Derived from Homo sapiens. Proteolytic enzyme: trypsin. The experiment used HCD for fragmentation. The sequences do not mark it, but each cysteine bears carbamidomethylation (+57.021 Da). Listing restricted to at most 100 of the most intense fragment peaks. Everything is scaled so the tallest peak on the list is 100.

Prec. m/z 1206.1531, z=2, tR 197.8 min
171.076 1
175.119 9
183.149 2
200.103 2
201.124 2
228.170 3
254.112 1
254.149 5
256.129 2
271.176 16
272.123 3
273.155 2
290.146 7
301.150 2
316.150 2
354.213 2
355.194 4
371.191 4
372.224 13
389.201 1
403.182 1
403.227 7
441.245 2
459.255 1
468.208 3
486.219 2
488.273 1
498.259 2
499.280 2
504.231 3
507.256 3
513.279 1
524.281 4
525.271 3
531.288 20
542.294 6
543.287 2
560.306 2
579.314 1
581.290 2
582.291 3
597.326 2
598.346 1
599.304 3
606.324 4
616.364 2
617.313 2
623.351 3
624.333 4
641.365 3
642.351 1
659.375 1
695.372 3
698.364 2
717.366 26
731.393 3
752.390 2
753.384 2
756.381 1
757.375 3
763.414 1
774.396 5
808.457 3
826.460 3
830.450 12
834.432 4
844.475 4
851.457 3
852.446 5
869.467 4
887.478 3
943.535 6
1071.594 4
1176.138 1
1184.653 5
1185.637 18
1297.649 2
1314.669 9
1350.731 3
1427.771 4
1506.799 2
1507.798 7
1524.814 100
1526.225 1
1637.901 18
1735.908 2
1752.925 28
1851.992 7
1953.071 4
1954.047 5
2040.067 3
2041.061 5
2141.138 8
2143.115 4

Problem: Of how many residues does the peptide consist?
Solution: A total of 20 residues.

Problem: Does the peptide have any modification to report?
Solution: Yes; carbamylation on the N-terminus.

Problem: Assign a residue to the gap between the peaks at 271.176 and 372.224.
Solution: A gap of 101.048 fits threonine (T), residue mass 101.048.

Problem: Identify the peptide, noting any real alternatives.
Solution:
#1 (carb)-VKTSTVDLPIENQLLWQIDR - high

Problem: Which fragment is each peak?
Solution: y12 at 1524.81; y14 at 1752.93; y5 at 717.37; y4 at 531.29; y13 at 1637.90; y9 at 1185.64; b2 at 271.18; b3 at 372.22; y6 at 830.45; y10 at 1314.67; y1 at 175.12; y18 at 2141.14; y15 at 1851.99; y2 at 290.15; y12-NH3 at 1507.80; y3 at 403.23; y7 at 943.54; b5-H2O at 542.29; b2-NH3 at 254.15; y17 isotope at 2041.06; b7 at 774.40; y8 at 1071.59; b3-NH3 at 355.19; y11 at 1427.77; b8-H2O at 869.47; b7-NH3 at 757.38; b6-H2O at 641.37; int(PIENQL) at 695.37; y17 at 2040.07; int(PIENQ) at 582.29; b8 at 887.48; b5 at 560.31; y10-NH3 at 1297.65; y12-H2O at 1506.80; int(TVD) at 316.15; y14-NH3 at 1735.91; int(TV) at 201.12; b4-H2O at 441.25; b3-H2O at 354.21; int(STVD) at 403.18; b4 at 459.26; int(TSTV) at 389.20; b6 at 659.38; b7-H2O at 756.38; y4-H2O at 513.28

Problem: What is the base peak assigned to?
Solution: The peak at m/z 1524.814 is y12: the last 12 residues (PIENQLLWQIDR), charge 1+.